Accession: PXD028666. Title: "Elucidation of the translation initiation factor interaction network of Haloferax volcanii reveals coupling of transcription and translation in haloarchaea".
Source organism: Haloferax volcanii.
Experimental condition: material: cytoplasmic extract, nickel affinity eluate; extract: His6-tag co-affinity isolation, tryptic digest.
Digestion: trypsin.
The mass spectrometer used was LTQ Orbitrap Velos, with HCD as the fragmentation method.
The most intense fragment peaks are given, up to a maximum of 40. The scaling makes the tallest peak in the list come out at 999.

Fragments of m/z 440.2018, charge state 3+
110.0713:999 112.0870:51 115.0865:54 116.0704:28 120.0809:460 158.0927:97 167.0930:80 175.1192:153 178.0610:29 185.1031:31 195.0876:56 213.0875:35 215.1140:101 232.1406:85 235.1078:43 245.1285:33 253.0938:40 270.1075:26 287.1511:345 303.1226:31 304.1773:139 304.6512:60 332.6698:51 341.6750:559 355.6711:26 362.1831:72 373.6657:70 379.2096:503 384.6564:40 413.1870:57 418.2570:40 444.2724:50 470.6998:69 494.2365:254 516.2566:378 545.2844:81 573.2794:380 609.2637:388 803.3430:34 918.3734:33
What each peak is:
m/z 175.1192: y1
m/z 232.1406: y2
m/z 379.2096: y3
m/z 494.2365: y4
m/z 609.2637: y5
m/z 373.6657: y6^2+
m/z 803.3430: y7
m/z 918.3734: y8
m/z 304.1773: b2
m/z 516.2566: b4
m/z 573.2794: b5
m/z 355.6711: b6^2+
m/z 413.1870: b7^2+
m/z 470.6998: b8^2+
m/z 158.0927: y1-NH3
m/z 215.1140: y2-NH3
m/z 362.1831: y3-NH3
m/z 287.1511: b2-NH3
m/z 545.2844: a5
m/z 167.0930: internal GH-CO
m/z 195.0876: internal GH
m/z 213.0875: internal PD
m/z 253.0938: internal HD
m/z 270.1075: internal PDG
m/z 110.0713: immonium H
m/z 112.0870: immonium R-NH3
m/z 120.0809: immonium F
Proposed sequence: FRPDGHDDFGR, almost certain, 99%
Modified residues: none
Molecular formula: C57H79N19O18
Monoisotopic mass: 1317.5850 Da
Mass error: -1.1 ppm
Matched intensity: 83%
Backbone bonds with an ion: 9 of 10
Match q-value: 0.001
Source protein: Tyrosine-type recombinase/integrase (FQA18_11365, A0A558G9V3)
Position in protein: 214-224
Observed mass: 1317.584 Da
Residues the ladder does not order: F1-R2